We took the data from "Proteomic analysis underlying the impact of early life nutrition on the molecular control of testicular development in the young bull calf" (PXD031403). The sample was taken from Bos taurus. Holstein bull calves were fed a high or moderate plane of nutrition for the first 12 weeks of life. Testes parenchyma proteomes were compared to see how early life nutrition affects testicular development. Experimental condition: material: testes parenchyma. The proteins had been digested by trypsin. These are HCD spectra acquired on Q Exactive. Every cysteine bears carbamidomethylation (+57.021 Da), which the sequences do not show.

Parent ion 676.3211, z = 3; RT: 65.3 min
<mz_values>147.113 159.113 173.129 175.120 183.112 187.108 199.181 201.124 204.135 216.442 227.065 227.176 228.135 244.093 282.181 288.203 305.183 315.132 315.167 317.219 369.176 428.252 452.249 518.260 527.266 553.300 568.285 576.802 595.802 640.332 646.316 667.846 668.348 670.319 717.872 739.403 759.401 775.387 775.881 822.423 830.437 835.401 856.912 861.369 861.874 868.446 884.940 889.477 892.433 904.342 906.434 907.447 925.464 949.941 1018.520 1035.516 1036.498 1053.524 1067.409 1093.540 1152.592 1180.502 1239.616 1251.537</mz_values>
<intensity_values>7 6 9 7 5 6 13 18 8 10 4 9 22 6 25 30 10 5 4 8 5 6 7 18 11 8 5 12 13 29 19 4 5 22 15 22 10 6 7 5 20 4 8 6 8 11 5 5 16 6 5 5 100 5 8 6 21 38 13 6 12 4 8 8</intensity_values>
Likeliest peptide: QDAYDGRDYIALNEDLR
Conf.: toss-up, 50%
Lower-ranked matches: QDAYDGRDYLALNEDLR (toss-up, 50%)
Leucine and isoleucine cannot be told apart here.
Assigned peaks, assuming the first:
* 175.120 = y1
* 288.203 = y2
* 646.316 = y5
* 759.401 = y6
* 830.437 = y7
* 717.872 = y12^2
* 775.387 = y13^2
* 856.912 = y14^2
* 892.433 = y15^2
* 949.941 = y16^2
* 244.093 = b2
* 315.132 = b3
* 227.065 = b2-NH3
* 904.342 = b8-NH3
* 1067.409 = b9-NH3
* 1180.502 = b10-NH3
* 1251.537 = b11-NH3
* 861.369 = b15-H2O^2
* 861.874 = b15-NH3^2
* 670.319 = p-H2O^3
* 775.881 = y13^2 iso1
Another precursor seems to contribute: LSVQGEVSTFTGK [z=2] - y1 147.113, b2 201.124, y2 204.135, y3 305.183, b4 428.252, y4 452.249, y5 553.300, y6 640.332, y7 739.403, y8 868.446, y9 925.464, y10 1053.524, y11 1152.592, y12 1239.616